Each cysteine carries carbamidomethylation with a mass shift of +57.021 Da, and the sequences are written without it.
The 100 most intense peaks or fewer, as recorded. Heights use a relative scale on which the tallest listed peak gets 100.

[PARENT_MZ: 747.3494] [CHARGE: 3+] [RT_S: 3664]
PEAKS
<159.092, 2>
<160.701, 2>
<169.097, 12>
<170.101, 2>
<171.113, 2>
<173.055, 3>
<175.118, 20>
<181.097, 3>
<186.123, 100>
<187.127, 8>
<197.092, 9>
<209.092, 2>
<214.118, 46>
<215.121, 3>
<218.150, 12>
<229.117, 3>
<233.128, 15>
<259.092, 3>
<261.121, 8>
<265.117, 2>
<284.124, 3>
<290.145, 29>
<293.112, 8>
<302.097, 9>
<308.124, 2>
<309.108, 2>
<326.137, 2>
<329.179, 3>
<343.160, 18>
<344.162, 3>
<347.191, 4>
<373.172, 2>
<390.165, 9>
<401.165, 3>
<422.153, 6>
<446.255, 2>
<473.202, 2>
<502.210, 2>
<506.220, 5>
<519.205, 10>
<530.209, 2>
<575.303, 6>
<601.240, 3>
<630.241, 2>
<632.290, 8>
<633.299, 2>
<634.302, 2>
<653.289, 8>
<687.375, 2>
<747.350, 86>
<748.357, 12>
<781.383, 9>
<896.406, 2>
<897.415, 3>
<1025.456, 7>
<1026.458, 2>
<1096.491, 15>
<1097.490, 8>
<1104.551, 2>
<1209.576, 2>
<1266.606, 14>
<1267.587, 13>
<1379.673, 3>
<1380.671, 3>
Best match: NVEPYEELGLAEDKFTDDR - 0.99
Elemental formula: C97H146N24O37; Theoretical neutral mass: 2239.0281 Da; Precursor error: -0.8 ppm; Protein: Arsenate reductase (arsC, P0AB96); Location: 62-80; Protein's organism: Escherichia coli
Peak identities:
186.123,a2
747.350,parent 3+
214.118,b2
290.145,y2
175.118,y1
343.160,b3
1096.491,y9
233.128,internal-PY-CO
1266.606,y11
519.205,internal-EPYE
781.383,y6
197.092,b2-NH3
390.165,internal-EPY
653.289,y5
261.121,internal-PY
632.290,internal-PYEEL
187.127,a2 iso1
293.112,internal-YE
1097.490,y9 iso1
1025.456,y8
422.153,internal-YEE
506.220,y4
259.092,internal-EE
344.162,b3 iso1
1379.673,y12
215.121,b2 iso1
1380.671,y12 iso1
229.117,internal-VE
265.117,internal-YE-CO
633.299,y16 3+
896.406,y7
1209.576,y10
373.172,internal-EDK
1026.458,y8 iso1
326.137,b3-NH3
171.113,internal-LG

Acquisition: Source species: Escherichia coli. The sample: run type: fraction series; material: cells; pool: peptides of all growth temperatures (37°C and 42°C); extract: high pH reversed-phase peptide fraction. The proteins were cleaved with trypsin. Acquired on Q Exactive.